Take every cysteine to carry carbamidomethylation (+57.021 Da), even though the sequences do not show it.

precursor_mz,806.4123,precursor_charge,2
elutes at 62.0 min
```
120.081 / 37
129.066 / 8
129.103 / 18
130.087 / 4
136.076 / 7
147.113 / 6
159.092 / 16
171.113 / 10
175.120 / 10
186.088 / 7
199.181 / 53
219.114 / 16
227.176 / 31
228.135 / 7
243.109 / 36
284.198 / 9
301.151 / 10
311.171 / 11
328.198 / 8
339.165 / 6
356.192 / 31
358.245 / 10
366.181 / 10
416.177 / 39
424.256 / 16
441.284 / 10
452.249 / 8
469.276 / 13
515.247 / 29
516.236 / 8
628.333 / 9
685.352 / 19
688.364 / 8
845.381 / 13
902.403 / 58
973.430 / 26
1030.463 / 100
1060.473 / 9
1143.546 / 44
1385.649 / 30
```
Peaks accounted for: 129.066 -> int GA; 129.103 -> y1-18; 130.087 -> y1-17; 147.113 -> y1; 171.113 -> int LG; 186.088 -> int GQ; 199.181 -> a2; 227.176 -> b2; 228.135 -> int LGG; 243.109 -> int GGQ; 284.198 -> b3; 301.151 -> y3; 356.192 -> int LGGQ; 416.177 -> y4; 441.284 -> a5; 452.249 -> b5-17; 469.276 -> b5; 515.247 -> y5; 628.333 -> y6; 685.352 -> y7; 845.381 -> y8; 902.403 -> y9; 1030.463 -> y11; 1143.546 -> y12; 1385.649 -> y15
Proposed sequence: ILGGQLGAGCGLVDN(-17.03)GK (moderate)

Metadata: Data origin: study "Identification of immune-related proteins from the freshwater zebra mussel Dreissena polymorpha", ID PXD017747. The sample was obtained from Dreissena polymorpha. Digestion was done with trypsin. Instrument: Q Exactive HF.